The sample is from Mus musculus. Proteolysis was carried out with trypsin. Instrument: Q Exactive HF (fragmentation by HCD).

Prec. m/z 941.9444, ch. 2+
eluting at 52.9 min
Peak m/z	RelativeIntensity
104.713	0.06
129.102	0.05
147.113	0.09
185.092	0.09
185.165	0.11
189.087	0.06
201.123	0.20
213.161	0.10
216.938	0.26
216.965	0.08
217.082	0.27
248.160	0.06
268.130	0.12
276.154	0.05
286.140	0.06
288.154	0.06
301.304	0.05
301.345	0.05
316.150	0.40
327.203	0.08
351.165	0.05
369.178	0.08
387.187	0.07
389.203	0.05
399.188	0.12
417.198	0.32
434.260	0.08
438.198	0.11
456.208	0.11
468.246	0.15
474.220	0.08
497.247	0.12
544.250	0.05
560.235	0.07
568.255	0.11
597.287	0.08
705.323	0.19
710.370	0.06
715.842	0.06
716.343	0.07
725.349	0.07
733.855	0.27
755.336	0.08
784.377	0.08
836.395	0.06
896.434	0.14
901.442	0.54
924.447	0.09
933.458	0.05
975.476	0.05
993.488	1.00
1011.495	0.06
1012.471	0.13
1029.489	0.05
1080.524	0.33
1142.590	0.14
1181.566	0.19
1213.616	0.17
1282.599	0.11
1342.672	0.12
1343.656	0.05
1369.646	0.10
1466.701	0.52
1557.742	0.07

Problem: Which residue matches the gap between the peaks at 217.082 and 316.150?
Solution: The gap comes to 99.068. The residue that fits is valine (V), residue mass 99.068.

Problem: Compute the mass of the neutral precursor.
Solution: 1881.874 Da. Working: subtract the proton mass 1.00728 from the m/z, then multiply by 2.

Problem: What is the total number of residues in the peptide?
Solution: 18 amino acid residues.

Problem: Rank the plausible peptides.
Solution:
1) TDVTPSTTSPPSYDSVTK - 90%

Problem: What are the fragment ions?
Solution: 993.49 y9, 1466.70 y14, 316.15 b3, 1080.52 y10, 417.20 b4, 733.86 y14^2, 217.08 b2, 201.12 internal-VT, 1181.57 y11, 896.43 y8, 268.13 internal-TPS-H2O, 399.19 b4-H2O, 497.25 y9^2, 1369.65 y13, 147.11 y1, 185.09 internal-PS, 369.18 internal-SPPS, 784.38 y15^2, 474.22 internal-PSTTS, 434.26 y4, 560.24 internal-PPSYD, 387.19 internal-TPST, 248.16 y2, 288.15 a3, 189.09 a2, 286.14 internal-TPS, 129.10 y1-H2O, 975.48 y9-H2O, 389.20 a4